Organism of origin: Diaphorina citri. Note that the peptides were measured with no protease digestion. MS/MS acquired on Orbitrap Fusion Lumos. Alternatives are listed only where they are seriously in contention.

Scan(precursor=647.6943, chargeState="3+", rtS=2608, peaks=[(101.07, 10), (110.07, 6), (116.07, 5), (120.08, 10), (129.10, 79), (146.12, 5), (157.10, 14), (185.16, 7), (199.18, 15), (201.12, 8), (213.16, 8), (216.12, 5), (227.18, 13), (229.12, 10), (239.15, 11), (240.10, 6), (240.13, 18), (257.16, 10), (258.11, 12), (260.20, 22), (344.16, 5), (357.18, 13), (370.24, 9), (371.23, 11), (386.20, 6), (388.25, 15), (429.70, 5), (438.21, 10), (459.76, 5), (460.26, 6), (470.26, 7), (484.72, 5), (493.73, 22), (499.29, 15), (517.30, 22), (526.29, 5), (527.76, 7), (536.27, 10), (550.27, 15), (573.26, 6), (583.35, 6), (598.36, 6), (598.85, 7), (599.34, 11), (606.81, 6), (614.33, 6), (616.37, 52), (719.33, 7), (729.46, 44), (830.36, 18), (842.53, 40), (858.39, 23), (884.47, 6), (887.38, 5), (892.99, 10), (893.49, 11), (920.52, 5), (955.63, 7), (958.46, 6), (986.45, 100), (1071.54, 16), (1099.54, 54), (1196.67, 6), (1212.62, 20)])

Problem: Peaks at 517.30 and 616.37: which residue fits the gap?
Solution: The distance between the peaks is 99.07, which fits the residue mass of valine (V), 99.07.

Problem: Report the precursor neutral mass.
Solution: It is 1940.061 Da, since (m/z − 1.00728) × 3 gives that value.

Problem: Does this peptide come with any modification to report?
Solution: Negative.

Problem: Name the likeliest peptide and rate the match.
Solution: GVSDRVDEQILIVEQKL
P(correct): 0.99

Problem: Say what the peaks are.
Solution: 101.07 (immonium Q), 129.10 (a2), 157.10 (b2), 185.16 (IV-CO internal), 199.18 (IL-CO internal), 201.12 (VE-CO internal), 213.16 (IV internal), 227.18 (IL internal), 229.12 (VE internal), 240.10 (EQ-H2O internal), 257.16 (QK internal), 258.11 (EQ internal), 260.20 (y2), 357.18 (VEQ internal), 370.24 (y3-H2O), 371.23 (y3-NH3), 386.20 (EQK internal), 388.25 (y3), 429.70 (b8++), 470.26 (IVEQ internal), 484.72 (b9-H2O++), 493.73 (b9++), 499.29 (y4-H2O), 517.30 (y4), 550.27 (b10++), 598.36 (y5-H2O), 599.34 (y5-NH3), 606.81 (b11++), 614.33 (b6), 616.37 (y5), 842.53 (y7), 858.39 (b8), 884.47 (y15-NH3++), 892.99 (y15++), 893.49 (y15++ isotope), 958.46 (a9), 986.45 (b9), 1071.54 (a10), 1099.54 (b10), 1212.62 (b11)